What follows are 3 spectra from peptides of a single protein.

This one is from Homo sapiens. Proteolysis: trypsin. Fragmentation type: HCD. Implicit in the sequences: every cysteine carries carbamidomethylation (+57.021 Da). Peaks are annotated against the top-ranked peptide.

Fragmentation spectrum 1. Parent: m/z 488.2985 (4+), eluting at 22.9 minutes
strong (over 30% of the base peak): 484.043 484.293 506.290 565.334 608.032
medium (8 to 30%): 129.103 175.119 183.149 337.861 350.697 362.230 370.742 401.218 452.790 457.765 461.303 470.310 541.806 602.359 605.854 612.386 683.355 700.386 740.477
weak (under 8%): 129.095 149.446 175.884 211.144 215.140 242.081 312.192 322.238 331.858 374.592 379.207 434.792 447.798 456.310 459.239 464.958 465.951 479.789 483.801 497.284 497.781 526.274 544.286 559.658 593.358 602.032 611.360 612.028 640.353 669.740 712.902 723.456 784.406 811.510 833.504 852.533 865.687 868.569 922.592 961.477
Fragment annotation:
b2++: 129.103
y1: 175.119
internal-PL-CO: 183.149
internal-PL: 211.144
internal-LT: 215.140
internal-PLT: 312.192
y9+++: 337.861
y6++: 350.697
b6-NH3++: 362.230
b6++: 370.742
y7++: 401.218
b7++: 434.792
y8++: 457.765
b8-H2O++: 461.303
b8++: 470.310
parent-H2O++++: 483.801
parent-NH3++++: 484.043
parent-NH3++++ M+1: 484.293
y9-H2O++: 497.284
y9-NH3++: 497.781
y9++: 506.290
internal-PTGNR: 526.274
y10++: 541.806
y15+++: 565.334
y11++: 605.854
y16+++: 608.032
y6-NH3: 683.355
y6: 700.386
y13++: 712.902
b6-NH3: 723.456
b6: 740.477
y7-NH3: 784.406
b7: 868.569
b8-NH3: 922.592
Hits:
- KKLRVDKAPLTPTGNRR	0.99

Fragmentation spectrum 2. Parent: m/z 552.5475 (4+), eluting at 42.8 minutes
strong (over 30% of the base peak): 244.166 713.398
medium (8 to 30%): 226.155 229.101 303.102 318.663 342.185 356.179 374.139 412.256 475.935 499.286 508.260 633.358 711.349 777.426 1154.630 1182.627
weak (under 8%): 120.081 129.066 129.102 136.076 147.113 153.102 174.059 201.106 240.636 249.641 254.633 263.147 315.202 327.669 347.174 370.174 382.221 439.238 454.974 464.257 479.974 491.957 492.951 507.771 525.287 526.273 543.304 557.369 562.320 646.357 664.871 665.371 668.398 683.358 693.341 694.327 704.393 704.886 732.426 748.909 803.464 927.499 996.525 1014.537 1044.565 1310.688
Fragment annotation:
immonium F: 120.081
internal-GA: 129.066
y1-H2O: 129.102
y1: 147.113
a2: 201.106
y2-H2O: 226.155
b2: 229.101
y2: 244.166
y3: 315.202
b3: 342.185
internal-PSQG: 370.174
internal-PQR: 382.221
y4: 412.256
b4: 439.238
y13+++: 475.935
y5: 499.286
b5-H2O: 508.260
b5: 526.273
y6: 646.357
y12++: 664.871
y12++ M+1: 665.371
a7: 683.358
b7-H2O: 693.341
b7-NH3: 694.327
y13-H2O++: 704.393
y13-NH3++: 704.886
b7: 711.349
y13++: 713.398
y14++: 748.909
y15++: 777.426
y10: 1044.565
Hits:
- PMLPSQGAPQRPLSTFSPAPK	0.99

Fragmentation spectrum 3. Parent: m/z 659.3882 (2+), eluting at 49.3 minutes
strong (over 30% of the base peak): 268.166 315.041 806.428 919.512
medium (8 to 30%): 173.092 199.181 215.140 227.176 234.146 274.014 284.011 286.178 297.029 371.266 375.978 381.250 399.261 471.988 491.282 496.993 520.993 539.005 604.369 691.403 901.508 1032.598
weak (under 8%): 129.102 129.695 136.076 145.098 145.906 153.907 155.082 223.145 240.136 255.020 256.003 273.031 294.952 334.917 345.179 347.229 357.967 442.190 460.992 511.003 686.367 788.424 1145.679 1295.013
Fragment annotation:
y1-H2O: 129.102
a2: 145.098
b2-H2O: 155.082
b2: 173.092
internal-LI-CO: 199.181
internal-TL: 215.140
internal-LI: 227.176
y2: 234.146
b3-H2O: 268.166
b3: 286.178
internal-SIGS: 345.179
y3: 347.229
a4: 371.266
b4-H2O: 381.250
b4: 399.261
y5: 491.282
y6: 604.369
y7: 691.403
y8-H2O: 788.424
y8: 806.428
y9-H2O: 901.508
y9: 919.512
y10: 1032.598
y11: 1145.679
Hits:
- ATLILN[+0.9840]SIGSLSK	0.99

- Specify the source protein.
  Transcription factor 19 (TCF19, Q9Y242).

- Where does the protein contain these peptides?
  PMLPSQGAPQRPLSTFSPAPK (151-171), ATLILNSIGSLSK (172-184), KKLRVDKAPLTPTGNRR (253-269).

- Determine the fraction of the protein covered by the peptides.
  15% (51 of 345 residues).